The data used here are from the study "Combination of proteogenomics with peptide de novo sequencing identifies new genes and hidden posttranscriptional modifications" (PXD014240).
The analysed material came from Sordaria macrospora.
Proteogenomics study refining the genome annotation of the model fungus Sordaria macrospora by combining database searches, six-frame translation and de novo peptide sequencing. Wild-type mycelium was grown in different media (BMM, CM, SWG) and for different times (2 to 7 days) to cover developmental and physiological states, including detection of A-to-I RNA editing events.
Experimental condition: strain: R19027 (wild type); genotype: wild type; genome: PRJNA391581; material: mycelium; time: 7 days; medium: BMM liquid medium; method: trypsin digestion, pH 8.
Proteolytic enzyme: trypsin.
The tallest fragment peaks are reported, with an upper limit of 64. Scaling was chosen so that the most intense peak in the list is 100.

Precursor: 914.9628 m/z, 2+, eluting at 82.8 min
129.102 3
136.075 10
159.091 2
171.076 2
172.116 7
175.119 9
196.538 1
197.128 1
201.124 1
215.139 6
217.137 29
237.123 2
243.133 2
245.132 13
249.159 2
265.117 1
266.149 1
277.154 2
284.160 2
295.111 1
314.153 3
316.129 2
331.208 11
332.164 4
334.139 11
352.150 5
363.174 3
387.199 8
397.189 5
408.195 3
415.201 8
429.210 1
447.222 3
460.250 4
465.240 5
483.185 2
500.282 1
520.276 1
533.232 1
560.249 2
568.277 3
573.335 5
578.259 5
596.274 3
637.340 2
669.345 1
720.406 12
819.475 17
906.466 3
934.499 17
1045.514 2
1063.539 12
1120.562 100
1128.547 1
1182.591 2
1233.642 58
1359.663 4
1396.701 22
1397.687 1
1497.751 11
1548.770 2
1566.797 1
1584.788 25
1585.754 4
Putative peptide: MISTYLGEDVFLEGVR (confident)
Modified residues: none
Matched intensity: 84%
Cleavages seen: 13 of 15
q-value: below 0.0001
Neutral mass: 1827.911 Da
Order not shown by the fragments: M1-I2, G14-V15
Ion assignments: 136.075 (Y immonium); 175.119 (y1); 201.124 (int. IS); 215.139 (int. LE-CO); 217.137 (a2); 237.123 (int. TY-CO); 243.133 (int. LE); 245.132 (b2); 249.159 (int. YL-CO); 265.117 (int. TY); 277.154 (int. YL); 314.153 (b3-H2O); 331.208 (y3); 332.164 (b3); 334.139 (int. STY-H2O); 352.150 (int. STY); 415.201 (b4-H2O); 447.222 (int. FLEG); 460.250 (y4); 568.277 (a5); 573.335 (y5); 578.259 (b5-H2O); 596.274 (b5); 720.406 (y6); 819.475 (y7); 934.499 (y8); 1063.539 (y9); 1120.562 (y10); 1233.642 (y11); 1396.701 (y12); 1497.751 (y13); 1584.788 (y14)